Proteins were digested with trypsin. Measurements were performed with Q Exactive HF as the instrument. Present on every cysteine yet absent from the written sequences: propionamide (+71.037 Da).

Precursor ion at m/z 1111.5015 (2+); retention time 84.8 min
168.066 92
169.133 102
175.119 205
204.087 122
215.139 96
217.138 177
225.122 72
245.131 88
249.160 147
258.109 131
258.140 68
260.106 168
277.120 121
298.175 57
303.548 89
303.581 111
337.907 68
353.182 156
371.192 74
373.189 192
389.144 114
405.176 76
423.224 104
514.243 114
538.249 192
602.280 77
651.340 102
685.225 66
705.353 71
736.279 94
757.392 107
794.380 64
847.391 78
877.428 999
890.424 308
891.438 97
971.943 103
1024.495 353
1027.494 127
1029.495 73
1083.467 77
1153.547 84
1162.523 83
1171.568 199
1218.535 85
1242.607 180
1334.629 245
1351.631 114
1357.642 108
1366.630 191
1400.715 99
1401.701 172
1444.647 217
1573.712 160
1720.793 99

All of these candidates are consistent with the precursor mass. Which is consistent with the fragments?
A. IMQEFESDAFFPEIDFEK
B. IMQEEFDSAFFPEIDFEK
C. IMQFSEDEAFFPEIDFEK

A, sequence IMQEFESDAFFPEIDFEK.

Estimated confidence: 99%
Labelled peaks: a2 at 217.138, b2 at 245.131, int(QE) at 258.109, y2-H2O at 258.140, int(MQ) at 260.106, int(EF) at 277.120, b3 at 373.189, int(QEF) at 405.176, y3 at 423.224, y4 at 538.249, int(PEIDF) at 602.280, y5 at 651.340, y7 at 877.428, y8 at 1024.495, y9-H2O at 1153.547, y9 at 1171.568, y10 at 1242.607, y11 at 1357.642, y12 at 1444.647, y13 at 1573.712, y14 at 1720.793